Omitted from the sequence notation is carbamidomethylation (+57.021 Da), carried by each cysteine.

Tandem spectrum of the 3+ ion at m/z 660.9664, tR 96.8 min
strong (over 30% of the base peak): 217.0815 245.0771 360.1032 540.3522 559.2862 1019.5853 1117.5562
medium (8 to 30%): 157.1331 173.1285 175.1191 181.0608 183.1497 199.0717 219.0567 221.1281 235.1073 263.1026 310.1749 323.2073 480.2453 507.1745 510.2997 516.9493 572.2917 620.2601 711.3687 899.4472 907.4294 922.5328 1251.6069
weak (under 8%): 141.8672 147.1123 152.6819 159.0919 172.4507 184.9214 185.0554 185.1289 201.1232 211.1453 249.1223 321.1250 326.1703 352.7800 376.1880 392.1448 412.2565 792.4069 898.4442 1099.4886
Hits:
#1 DEDEDFLPLDAT[Phospho]PPKAK - fairly high
Calculated mass: 1979.8765 Da
Precursor error: +0.4 ppm
Cleavages seen: 7 of 16
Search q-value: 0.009
Neutral mass: 1979.877 Da
Identified fragments: 147.1123 [y1] | 540.3522 [y5] | 792.4069 [y7] | 907.4294 [y8] | 1117.5562 [y10] | 559.2862 [y10(2+)] | 245.0771 [b2] | 360.1032 [b3] | 201.1232 [y2-NH3] | 922.5328 [y9-H3PO4] | 1019.5853 [y10-H3PO4] | 510.2997 [y10-H3PO4(2+)] | 217.0815 [a2] | 183.1497 [LP-CO internal] | 211.1453 [LP internal] | 235.1073 [DF-CO internal] | 263.1026 [DF internal] | 323.2073 [PPK internal] | 326.1703 [PLD internal] | 376.1880 [DFL internal] | 392.1448 [EDF internal] | 507.1745 [DEDF internal]

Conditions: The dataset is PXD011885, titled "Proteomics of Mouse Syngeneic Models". The sample analysed here came from Mus musculus. The sample: strain: 4T1; tumor type: breast cancer; extract: membrane-enriched fraction. Enzymatic digestion was performed using trypsin. Data were collected with HCD fragmentation on Q Exactive.